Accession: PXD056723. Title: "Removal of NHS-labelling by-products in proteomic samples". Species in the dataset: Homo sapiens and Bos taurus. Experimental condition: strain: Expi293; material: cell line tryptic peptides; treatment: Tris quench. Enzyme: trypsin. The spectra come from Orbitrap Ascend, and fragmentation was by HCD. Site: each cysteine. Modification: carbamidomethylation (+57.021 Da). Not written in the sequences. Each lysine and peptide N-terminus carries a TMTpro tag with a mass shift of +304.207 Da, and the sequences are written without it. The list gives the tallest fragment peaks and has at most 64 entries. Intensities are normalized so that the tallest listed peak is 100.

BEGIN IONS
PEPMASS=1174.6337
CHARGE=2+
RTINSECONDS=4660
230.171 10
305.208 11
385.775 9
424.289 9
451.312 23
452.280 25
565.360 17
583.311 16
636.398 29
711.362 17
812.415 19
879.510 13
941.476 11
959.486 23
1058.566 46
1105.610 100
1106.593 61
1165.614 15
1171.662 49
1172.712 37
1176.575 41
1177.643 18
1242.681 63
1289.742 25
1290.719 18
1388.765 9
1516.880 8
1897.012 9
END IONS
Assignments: nothing assigned
Best candidate: unknown